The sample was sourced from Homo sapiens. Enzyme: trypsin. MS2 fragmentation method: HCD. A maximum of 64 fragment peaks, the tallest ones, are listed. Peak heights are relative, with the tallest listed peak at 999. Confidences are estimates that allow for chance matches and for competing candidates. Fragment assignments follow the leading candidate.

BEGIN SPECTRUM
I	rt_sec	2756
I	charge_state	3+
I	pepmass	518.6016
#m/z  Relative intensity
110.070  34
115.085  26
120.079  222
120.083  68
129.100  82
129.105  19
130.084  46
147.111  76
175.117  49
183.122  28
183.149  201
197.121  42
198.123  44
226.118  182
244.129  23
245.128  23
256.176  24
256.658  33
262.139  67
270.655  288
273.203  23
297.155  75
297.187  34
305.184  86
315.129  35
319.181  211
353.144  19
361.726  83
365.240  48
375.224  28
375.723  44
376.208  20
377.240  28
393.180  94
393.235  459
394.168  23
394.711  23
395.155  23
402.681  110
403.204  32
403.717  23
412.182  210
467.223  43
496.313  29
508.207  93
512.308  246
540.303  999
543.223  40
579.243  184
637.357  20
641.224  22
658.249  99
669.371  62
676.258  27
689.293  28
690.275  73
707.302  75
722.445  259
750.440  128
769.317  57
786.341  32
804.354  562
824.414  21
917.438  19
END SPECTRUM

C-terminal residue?
K, lysine.

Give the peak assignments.
110.070 = immonium H | 120.079 = b2-NH3++ | 129.100 = y1-H2O+ | 130.084 = y1-NH3+ | 147.111 = y1+ | 197.121 = b3++ | 198.123 = internal-PQ-CO | 226.118 = internal-PQ | 244.129 = y2-H2O+ | 245.128 = internal-FP | 256.176 = b2+ | 262.139 = y2+ | 270.655 = b4++ | 297.155 = internal-PQA | 315.129 = internal-QAD | 319.181 = b5++ | 365.240 = a3+ | 375.224 = b3-H2O+ | 375.723 = b6++ | 376.208 = b3-NH3+ | 393.180 = y3+ | 393.235 = b3+ | 394.168 = y7-NH3++ | 402.681 = y7++ | 412.182 = internal-PQAD | 508.207 = y4+ | 512.308 = a4+ | 540.303 = b4+ | 543.223 = internal-PQADM | 579.243 = y5+ | 637.357 = b5+ | 658.249 = internal-PQADMD | 689.293 = y6-H2O+ | 690.275 = y6-NH3+ | 707.302 = y6+ | 722.445 = a6+ | 750.440 = b6+ | 786.341 = y7-H2O+ | 804.354 = y7+ | 917.438 = y8+

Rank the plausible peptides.
RVHFPIPQADMDK
Match confidence: 99%

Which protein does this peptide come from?
Transforming growth factor beta receptor type 3 (TGFBR3, Q03167), residues 673 to 685.

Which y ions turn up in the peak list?
y1, y2, y3, y4, y5, y6, y7 and y8.

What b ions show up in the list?
b2, b3, b4, b5 and b6.

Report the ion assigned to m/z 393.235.
m/z 393.235 is identified as b3+, representing the first 3 residues (RVH), charge 1+.